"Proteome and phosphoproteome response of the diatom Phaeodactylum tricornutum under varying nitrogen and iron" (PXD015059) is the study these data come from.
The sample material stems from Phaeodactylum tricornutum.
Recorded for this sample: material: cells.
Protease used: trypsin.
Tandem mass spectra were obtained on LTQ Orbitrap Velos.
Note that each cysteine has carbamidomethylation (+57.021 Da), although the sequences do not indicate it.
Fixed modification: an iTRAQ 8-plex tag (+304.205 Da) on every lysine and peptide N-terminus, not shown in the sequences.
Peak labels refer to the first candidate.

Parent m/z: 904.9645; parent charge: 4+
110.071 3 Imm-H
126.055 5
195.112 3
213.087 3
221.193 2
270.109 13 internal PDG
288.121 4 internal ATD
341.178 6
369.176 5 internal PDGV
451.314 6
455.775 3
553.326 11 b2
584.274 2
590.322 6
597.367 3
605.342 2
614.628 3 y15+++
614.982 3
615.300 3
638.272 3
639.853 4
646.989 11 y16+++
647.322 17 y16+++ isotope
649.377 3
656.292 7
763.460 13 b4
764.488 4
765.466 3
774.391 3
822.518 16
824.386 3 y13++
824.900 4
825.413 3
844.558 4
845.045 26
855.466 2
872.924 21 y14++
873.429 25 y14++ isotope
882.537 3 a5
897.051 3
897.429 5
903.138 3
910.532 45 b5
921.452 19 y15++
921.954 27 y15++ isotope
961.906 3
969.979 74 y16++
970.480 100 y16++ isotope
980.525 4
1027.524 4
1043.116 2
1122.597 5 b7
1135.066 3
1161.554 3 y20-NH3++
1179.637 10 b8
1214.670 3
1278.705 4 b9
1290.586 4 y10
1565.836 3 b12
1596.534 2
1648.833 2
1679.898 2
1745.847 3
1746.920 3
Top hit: TFPLFPDGVATDIPPPPFLWSHDDQYLAR
Est. probability: 90%
Mods: only the fixed ones; Elemental formula: C165[13C]7H246N39[15N]O46; Precursor error: -1.6 ppm; Backbone bonds with an ion: 12 of 28; Taxon: Phaeodactylum tricornutum; Order not shown by the fragments: T1-F2, P3-L4, P6-D7, A10-D12, P17-L19, W20-R29